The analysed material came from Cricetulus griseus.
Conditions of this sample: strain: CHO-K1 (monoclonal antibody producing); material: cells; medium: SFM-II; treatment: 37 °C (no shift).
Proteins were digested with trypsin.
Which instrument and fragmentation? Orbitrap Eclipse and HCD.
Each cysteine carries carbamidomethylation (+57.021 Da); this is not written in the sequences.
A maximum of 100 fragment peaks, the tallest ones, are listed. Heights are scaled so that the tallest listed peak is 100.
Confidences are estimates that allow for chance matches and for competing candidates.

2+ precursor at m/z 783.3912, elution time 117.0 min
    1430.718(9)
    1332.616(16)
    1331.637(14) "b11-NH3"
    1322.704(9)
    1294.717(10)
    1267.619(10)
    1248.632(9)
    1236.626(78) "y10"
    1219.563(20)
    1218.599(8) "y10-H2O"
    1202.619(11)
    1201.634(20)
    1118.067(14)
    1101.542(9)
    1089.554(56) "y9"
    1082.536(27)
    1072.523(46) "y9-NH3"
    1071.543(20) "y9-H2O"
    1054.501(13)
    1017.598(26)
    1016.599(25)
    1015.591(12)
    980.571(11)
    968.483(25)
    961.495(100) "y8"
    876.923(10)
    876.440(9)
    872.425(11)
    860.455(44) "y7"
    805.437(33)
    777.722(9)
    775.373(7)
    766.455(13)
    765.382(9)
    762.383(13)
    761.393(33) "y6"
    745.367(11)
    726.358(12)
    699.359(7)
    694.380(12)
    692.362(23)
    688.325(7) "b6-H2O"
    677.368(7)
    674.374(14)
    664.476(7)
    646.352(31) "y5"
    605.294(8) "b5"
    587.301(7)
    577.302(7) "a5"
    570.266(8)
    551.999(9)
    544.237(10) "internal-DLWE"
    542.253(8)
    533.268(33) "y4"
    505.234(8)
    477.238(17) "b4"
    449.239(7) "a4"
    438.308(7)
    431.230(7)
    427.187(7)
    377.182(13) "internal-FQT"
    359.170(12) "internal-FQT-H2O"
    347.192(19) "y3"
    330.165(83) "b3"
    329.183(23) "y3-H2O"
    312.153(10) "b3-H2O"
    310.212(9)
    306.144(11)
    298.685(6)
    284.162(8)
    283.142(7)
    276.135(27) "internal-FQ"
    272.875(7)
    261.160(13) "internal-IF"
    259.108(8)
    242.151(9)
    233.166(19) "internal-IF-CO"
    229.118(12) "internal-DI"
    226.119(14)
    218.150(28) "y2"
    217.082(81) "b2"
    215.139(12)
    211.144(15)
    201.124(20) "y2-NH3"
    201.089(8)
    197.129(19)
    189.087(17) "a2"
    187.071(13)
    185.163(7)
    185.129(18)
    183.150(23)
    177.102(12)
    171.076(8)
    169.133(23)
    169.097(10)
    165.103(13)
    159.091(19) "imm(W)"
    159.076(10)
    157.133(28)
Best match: TDIFQTVDLWEAK
Confidence: confident
Modified residues: none; Molecular formula: C72H108N16O23; Calculated mass: 1564.7773 Da; Intensity explained: 52%; From protein: Transgelin (Tagln2, G3H7Z2); Residues: 108-120; Cleavage: one end was not made by the enzyme; Order taken from the database: T1-D2, A12-K13